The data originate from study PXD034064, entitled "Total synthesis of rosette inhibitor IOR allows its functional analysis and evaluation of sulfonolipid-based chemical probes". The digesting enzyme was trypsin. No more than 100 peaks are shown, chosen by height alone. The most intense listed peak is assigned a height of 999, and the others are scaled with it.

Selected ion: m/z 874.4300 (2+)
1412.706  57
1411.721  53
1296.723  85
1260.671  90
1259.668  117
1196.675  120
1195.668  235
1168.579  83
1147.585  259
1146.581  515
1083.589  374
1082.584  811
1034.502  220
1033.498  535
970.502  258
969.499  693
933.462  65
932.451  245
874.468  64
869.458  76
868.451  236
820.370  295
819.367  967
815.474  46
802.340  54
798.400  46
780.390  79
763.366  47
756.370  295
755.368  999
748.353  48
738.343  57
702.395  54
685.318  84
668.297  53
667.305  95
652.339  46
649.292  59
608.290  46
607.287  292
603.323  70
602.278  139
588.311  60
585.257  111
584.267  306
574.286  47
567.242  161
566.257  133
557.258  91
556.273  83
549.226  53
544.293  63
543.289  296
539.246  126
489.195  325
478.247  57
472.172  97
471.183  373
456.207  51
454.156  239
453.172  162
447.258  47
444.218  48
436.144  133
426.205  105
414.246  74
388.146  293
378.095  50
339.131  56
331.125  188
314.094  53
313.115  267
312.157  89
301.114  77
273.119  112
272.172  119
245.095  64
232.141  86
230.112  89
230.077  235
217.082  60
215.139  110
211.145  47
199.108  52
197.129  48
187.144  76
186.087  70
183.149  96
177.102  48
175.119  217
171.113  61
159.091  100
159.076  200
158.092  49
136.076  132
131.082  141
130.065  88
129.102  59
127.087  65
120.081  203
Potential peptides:
#1 SANDTIITIPDEM[Oxidation]VGR (prob. 0.99)
Modifications: oxidation on M13
Molecular formula: C72H122N20O28S
Monoisotopic mass: 1746.8458 Da
Precursor error: -0.2 ppm
Bonds covered: 12 of 15
From protein: K Homology domain-containing protein (PTSG_07967, F2UGV0)
Location: 312-327
Observed mass: 1746.845 Da
Stretches of unproven order: S1-A2, P10-D11, M13-V14
Peaks accounted for: 131.082 a(2), 158.092 y(1)-17, 159.076 b(2), 175.119 y(1), 232.141 y(2), 273.119 b(3), 301.114 int(AND), 313.115 int(NDT-18), 331.125 int(NDT), 388.146 b(4), 414.246 y(4)-64, 471.183 b(5)-18, 472.172 b(5)-17, 478.247 y(4), 489.195 b(5), 543.289 y(5)-64, 544.293 y(5)-64 isotope, 574.286 a(6), 584.267 b(6)-18, 585.257 b(6)-17, 602.278 b(6), 607.287 y(5), 608.290 y(5) isotope, 755.368 y(7)-64, 756.370 y(7)-64 isotope, 798.400 b(8)-18, 802.340 y(7)-17, 819.367 y(7), 820.370 y(7) isotope, 868.451 y(8)-64, 869.458 y(8)-64 isotope, 932.451 y(8), 933.462 y(8) isotope, 969.499 y(9)-64, 970.502 y(9)-64 isotope, 1033.498 y(9), 1034.502 y(9) isotope, 1082.584 y(10)-64, 1083.589 y(10)-64 isotope, 1146.581 y(10), 1147.585 y(10) isotope, 1195.668 y(11)-64, 1196.675 y(11)-64 isotope, 1259.668 y(11), 1260.671 y(11) isotope, 1296.723 y(12)-64